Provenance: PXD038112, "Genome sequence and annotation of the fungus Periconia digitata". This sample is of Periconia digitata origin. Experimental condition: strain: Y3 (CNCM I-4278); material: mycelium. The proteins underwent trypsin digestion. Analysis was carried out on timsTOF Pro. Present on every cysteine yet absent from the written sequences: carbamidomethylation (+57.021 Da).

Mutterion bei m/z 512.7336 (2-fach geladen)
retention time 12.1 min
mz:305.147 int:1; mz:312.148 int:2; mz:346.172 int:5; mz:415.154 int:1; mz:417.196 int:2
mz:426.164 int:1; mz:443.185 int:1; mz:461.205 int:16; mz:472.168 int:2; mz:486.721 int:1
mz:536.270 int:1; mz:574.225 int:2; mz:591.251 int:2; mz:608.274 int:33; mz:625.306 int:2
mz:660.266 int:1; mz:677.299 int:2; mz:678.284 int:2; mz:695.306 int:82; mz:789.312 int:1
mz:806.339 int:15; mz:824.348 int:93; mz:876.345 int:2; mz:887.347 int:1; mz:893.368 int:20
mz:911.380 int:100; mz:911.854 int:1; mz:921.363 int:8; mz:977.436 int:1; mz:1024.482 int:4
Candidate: LSESFDNGR, 0.99
Precursor error: -9.3 ppm | Explained intensity: 90% | Backbone bonds with an ion: 5 of 8 | From protein: Translation initiation factor 5A-like N-terminal domain-containing protein (PDIGIT_LOCUS13997, A0A9W4UTE0) | Measured neutral mass: 1023.453 Da
Fragment matches: 417.20 [b4] | 461.21 [y4] | 591.25 [y5-17] | 608.27 [y5] | 677.30 [y6-18] | 678.28 [y6-17] | 695.31 [y6] | 806.34 [y7-18] | 824.35 [y7] | 893.37 [y8-18] | 911.38 [y8]